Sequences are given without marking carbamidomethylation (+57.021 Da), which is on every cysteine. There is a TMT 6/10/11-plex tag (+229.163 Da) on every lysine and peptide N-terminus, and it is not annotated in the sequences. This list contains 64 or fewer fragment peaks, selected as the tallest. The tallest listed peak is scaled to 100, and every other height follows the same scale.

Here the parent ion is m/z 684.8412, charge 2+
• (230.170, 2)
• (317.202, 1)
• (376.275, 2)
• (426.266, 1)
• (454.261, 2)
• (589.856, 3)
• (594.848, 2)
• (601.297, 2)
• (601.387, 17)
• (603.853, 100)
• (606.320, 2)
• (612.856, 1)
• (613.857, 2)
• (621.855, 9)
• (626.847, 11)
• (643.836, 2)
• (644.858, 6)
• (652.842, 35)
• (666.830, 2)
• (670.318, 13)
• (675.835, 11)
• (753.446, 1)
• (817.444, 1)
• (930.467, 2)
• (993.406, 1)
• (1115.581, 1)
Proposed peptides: {"SHM(+15.99)S(+79.97)PQK": "99%"}
Modifications: oxidation on M3 and phosphorylation on S4
Precursor error: +0.3 ppm
Precursor neutral mass: 1367.668 Da
Ion assignments: 376.275 = y_1, 601.387 = y_3, 317.202 = b_1, 454.261 = b_2, 601.297 = b_3, 993.406 = b_6, 817.444 = y_5-H3PO4, 670.318 = b_4-H3PO4, 426.266 = a_2, 652.842 = p-CH4SO^2+, 675.835 = p-H2O^2+, 230.170 = tag ion

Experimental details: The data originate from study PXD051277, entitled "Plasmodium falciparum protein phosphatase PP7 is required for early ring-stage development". Organism: Plasmodium falciparum 3D7. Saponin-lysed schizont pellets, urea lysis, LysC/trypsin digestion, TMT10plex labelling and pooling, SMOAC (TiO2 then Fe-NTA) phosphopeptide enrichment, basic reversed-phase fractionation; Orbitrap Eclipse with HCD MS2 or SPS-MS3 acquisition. The digesting enzyme was trypsin. How were the spectra acquired? On Orbitrap Eclipse, using CID.